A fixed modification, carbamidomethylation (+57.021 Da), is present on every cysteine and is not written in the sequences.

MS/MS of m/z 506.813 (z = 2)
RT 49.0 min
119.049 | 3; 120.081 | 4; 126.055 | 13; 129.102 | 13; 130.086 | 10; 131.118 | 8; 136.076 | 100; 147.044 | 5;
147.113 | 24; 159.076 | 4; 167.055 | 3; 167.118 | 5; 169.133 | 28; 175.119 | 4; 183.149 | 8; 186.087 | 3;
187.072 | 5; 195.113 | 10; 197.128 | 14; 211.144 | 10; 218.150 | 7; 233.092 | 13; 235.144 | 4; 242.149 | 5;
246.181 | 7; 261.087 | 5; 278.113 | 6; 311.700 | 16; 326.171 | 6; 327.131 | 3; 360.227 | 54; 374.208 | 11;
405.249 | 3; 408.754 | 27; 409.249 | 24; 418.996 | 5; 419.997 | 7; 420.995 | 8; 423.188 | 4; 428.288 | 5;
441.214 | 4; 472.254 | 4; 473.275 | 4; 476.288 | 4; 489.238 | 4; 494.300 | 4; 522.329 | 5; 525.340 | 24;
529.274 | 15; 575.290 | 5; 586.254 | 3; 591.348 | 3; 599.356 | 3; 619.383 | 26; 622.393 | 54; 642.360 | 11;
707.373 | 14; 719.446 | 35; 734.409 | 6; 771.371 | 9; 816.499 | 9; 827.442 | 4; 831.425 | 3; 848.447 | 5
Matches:
1. PVPPPPPIAK - almost certain, 99%
Calculated mass: 1011.6117 Da
Protein: CD2-associated protein (CD2AP, Q9Y5K6)
What each peak is: 129.10 y1-H2O | 130.09 y1-NH3 | 147.11 y1 | 167.12 PP-CO internal | 169.13 a2 | 183.15 PI-CO internal | 195.11 PP internal | 197.13 b2 | 211.14 PI internal | 218.15 y2 | 311.70 y6++ | 360.23 y7++ | 405.25 PPPI internal | 408.75 y8++ | 428.29 y4 | 476.29 PPPIA internal | 525.34 y5 | 599.36 PPPPPI internal | 622.39 y6 | 719.45 y7 | 816.50 y8

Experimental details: Source species: Homo sapiens. Recorded for this sample: strain: OSU-CLL; material: cells; treatment: alkyne-tagged analog 19; time: 2 h; extract: click-chemistry biotin azide streptavidin pull-down, tryptic digest. The digest was prepared with trypsin. For these measurements the instrument was Orbitrap Fusion Lumos and fragmentation was done by HCD.